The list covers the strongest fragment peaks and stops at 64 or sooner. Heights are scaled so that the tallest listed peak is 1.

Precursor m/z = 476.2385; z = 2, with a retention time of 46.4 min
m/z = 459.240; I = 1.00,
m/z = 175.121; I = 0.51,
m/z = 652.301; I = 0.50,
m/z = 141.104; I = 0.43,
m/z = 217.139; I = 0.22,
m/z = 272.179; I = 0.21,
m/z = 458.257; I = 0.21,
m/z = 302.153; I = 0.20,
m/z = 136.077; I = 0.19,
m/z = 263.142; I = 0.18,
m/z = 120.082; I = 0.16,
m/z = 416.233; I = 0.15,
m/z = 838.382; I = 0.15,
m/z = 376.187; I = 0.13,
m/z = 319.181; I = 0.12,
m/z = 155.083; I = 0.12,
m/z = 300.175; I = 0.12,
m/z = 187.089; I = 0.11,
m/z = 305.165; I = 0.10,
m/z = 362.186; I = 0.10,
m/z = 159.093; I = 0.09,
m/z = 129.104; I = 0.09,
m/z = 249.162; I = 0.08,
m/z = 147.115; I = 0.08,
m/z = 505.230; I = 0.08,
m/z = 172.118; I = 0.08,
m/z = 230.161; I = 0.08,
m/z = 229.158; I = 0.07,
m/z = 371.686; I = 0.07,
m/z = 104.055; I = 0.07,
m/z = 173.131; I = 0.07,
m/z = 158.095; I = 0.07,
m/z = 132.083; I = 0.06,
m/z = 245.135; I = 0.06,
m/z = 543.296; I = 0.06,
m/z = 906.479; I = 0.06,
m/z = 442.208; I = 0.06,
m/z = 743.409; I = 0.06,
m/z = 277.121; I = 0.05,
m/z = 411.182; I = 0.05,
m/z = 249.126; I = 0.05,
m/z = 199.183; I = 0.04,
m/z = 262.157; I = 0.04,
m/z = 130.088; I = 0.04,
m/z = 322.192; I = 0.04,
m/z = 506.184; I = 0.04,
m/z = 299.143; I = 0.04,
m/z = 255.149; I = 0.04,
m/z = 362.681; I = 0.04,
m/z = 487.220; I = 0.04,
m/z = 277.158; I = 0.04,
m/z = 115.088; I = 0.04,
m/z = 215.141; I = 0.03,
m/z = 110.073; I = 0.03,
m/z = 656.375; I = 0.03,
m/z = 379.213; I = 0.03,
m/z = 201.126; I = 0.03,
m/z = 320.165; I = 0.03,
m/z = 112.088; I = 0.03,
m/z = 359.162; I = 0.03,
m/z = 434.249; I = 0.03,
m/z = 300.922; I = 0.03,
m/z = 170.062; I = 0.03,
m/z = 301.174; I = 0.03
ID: LWFENDK
P(correct): 99%
Chemical formula: C45H62N10O13
Calculated mass: 950.4498 Da
Mass error: +13.3 ppm
Share of listed intensity explained: 25%
Bonds covered: 5 of 6
Organism: Leuconostoc gelidum
Measured neutral mass: 950.462 Da
Order not shown by the fragments: N5-D6
Peaks accounted for: 120.082 (F immonium); 129.104 (y1-H2O); 130.088 (y1-NH3); 147.115 (y1); 159.093 (W immonium); 272.179 (a2); 300.175 (b2); 359.162 (y3-NH3); 376.187 (y3); 411.182 (y6-NH3^2+); 487.220 (y4-H2O); 505.230 (y4); 652.301 (y5); 838.382 (y6)

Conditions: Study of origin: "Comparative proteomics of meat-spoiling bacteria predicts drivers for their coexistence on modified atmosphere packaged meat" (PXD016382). Peptides were generated by digestion with trypsin. Data were collected with HCD fragmentation on Q Exactive HF-X.